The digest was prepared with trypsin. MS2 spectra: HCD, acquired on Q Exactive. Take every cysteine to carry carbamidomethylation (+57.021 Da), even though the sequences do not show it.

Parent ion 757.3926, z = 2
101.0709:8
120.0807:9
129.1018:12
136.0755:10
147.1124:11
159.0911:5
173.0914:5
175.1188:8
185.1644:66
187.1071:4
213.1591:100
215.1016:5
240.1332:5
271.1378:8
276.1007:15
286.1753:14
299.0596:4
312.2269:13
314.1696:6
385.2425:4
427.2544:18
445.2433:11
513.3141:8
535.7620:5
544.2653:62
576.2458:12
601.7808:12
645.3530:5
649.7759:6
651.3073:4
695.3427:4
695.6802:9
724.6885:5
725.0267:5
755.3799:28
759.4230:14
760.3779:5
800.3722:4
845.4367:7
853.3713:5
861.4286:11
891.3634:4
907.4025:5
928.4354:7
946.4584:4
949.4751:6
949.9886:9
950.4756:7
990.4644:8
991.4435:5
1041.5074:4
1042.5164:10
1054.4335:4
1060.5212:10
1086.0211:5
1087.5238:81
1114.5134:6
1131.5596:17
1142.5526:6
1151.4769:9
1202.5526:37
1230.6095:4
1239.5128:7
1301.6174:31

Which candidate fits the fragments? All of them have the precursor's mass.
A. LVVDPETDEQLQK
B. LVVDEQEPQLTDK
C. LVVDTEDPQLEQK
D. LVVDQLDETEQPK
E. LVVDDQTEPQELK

LVVDPETDEQLQK, choice A.

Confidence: 99%
Fragment assignments: 101.07 is imm. Q, 129.10 is y_1-H2O, 147.11 is y_1, 185.16 is a_2, 187.11 is internal VD-CO, 213.16 is b_2, 215.10 is internal VD, 312.23 is b_3, 314.17 is internal VVD, 427.25 is b_4, 544.27 is y_9 2+, 601.78 is y_10 2+, 645.35 is y_5, 651.31 is y_11 2+, 760.38 is y_6, 861.43 is y_7, 990.46 is y_8, 1087.52 is y_9, 1202.55 is y_10, 1301.62 is y_11